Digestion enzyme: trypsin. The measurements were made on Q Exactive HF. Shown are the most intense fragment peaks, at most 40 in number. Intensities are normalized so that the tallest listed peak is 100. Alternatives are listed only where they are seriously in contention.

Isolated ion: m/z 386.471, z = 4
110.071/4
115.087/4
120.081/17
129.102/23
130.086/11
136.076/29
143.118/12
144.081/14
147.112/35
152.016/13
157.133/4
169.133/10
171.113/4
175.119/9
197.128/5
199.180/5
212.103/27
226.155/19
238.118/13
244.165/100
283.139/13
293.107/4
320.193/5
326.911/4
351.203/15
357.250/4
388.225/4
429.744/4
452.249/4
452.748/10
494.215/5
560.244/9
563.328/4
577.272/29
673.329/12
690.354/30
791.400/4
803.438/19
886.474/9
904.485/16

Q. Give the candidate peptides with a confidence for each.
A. QRYEILTPNAIPK, probability 0.99

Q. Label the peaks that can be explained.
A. 129.102 y1-H2O+ | 130.086 y1-NH3+ | 136.076 Y immonium | 147.112 y1+ | 212.103 PN internal | 226.155 y2-H2O+ | 244.165 y2+ | 283.139 PNA internal | 320.193 y6++ | 357.250 y3+ | 452.748 b7++ | 560.244 b4-NH3+ | 577.272 b4+ | 673.329 b5-NH3+ | 690.354 b5+ | 803.438 b6+ | 886.474 b7-H2O+ | 904.485 b7+